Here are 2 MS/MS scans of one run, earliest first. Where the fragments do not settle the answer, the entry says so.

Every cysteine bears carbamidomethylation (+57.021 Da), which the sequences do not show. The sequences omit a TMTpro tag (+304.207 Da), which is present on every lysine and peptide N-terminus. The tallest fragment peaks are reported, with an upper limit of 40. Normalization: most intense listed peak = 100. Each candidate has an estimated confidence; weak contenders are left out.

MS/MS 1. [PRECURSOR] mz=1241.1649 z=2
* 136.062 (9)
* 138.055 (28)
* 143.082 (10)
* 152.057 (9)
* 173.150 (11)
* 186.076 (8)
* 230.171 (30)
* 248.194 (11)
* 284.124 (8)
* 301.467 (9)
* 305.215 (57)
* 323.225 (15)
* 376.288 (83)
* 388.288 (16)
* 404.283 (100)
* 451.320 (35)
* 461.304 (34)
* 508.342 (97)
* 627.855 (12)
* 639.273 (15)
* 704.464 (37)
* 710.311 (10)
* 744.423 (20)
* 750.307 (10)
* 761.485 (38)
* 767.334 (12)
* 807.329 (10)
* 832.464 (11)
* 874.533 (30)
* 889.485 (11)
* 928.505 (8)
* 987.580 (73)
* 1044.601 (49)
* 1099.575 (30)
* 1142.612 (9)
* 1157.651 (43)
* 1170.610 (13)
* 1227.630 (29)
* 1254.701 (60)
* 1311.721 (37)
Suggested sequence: VGP[+15.9949]P[+15.9949]GPSGNAGPP[+15.9949]GP[+15.9949]P[+15.9949]GPVGK - 70%
Explained peaks: internal GP[+15.9949]P[+15.9949] at 284.124 | tag ion at 305.215 | a(1) at 376.288 | b(1) at 404.283 | y(1) at 451.320 | b(2) at 461.304 | y(2) at 508.342 | y(10)++ at 627.855 | y(4) at 704.464 | b(5) at 744.423 | y(5) at 761.485 | y(6) at 874.533 | b(7) at 928.505 | y(7) at 987.580 | y(8) at 1044.601 | b(9) at 1099.575 | a(10) at 1142.612 | y(9) at 1157.651 | b(10) at 1170.610 | b(11) at 1227.630 | y(10) at 1254.701 | y(11) at 1311.721

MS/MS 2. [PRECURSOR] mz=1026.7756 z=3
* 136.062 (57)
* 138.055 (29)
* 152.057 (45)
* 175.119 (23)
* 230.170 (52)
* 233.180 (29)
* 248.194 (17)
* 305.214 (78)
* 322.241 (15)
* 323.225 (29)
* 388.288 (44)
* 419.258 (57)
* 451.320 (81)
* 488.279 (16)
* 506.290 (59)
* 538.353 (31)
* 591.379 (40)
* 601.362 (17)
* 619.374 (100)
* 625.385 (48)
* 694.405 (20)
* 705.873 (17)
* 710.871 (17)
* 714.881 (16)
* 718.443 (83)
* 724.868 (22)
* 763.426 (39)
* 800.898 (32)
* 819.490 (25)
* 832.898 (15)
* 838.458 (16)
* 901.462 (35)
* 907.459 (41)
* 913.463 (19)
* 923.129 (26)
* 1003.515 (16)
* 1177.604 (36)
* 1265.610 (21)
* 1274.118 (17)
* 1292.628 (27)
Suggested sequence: NSLVTGGEDDRM[+15.9949]S[+79.9663]VNS[+79.9663]GSS[+79.9663]SSK - 80%; else NSLVTGGEDDRM[+15.9949]S[+79.9663]VNS[+79.9663]GS[+79.9663]SSSK - 10%
The doubt is over which residue is modified.
Explained peaks (first sequence): tag ion at 305.214 | b(1) at 419.258 | y(1) at 451.320 | b(2)-H2O at 488.279 | b(2) at 506.290 | y(2) at 538.353 | a(3) at 591.379 | b(3)-H2O at 601.362 | b(3) at 619.374 | y(3) at 625.385 | y(4)-H3PO4 at 694.405 | b(4) at 718.443 | b(11)++ at 724.868 | b(5) at 819.490 | b(13)-H3PO4++ at 832.898 | y(6)-H3PO4 at 838.458 | b(9) at 1177.604 | b(10) at 1292.628

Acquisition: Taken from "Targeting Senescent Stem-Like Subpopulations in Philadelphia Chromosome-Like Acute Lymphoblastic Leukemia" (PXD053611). Source species: Mus musculus. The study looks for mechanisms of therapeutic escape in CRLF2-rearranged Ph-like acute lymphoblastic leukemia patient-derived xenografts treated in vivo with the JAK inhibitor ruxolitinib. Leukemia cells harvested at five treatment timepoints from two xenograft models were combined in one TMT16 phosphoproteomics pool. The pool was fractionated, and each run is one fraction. Cells were lysed, digested, desalted and labelled with TMT16, then pooled. The pool was separated by high-pH HPLC into 40 fractions concatenated to 20. Phosphopeptides were enriched with TiO2 and analysed on a Q Exactive HF. Proteolysis was carried out with trypsin. Data were collected with HCD fragmentation on Q Exactive HF.